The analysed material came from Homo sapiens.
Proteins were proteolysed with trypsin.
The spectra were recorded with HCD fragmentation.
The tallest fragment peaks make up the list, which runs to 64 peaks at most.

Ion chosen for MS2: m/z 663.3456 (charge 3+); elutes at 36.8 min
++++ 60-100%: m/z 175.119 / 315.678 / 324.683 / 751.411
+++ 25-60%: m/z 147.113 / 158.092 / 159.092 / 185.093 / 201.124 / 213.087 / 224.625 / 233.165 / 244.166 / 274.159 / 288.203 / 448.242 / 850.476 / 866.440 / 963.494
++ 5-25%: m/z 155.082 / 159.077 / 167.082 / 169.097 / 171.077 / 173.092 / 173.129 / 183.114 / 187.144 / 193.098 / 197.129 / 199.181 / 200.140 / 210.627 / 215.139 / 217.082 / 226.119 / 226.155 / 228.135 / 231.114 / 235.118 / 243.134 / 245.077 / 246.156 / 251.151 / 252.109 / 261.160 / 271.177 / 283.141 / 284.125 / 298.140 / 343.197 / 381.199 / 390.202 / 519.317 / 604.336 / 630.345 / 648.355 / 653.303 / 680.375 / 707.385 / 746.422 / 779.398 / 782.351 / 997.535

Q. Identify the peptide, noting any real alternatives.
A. RGPHVTMVFPDAGTFSIR
Certainty: very strong, 99%

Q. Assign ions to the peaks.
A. 315.68 b6-H2O 2+; 175.12 y1; 751.41 y7; 324.68 b6 2+; 448.24 b4; 213.09 internal-PD; 963.49 y9; 224.63 b4 2+; 866.44 y8; 158.09 y1-NH3; 201.12 internal-VT; 274.16 b5 2+; 288.20 y2; 185.09 internal-PD-CO; 173.13 internal-VT-CO; 779.40 b7; 680.38 y6; 159.08 internal-GT; 183.11 internal-VT-H2O; 284.13 internal-PDA; 630.35 b6-H2O; 648.36 b6; 381.20 b7-H2O 2+; 155.08 internal-GP; 271.18 y2-NH3; 390.20 b7 2+; 235.12 internal-PH; 231.11 internal-MV

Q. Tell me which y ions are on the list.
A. y1, y2, y6, y7, y8 and y9.

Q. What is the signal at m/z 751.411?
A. m/z 751.411 is assigned as y7, that is, the last 7 residues (AGTFSIR), charge 1+.

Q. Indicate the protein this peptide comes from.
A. Polycystin-1 (PKD1, P98161), residues 1848 to 1865.

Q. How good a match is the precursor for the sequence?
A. The expected m/z is 663.3439, making the error +2.6 ppm.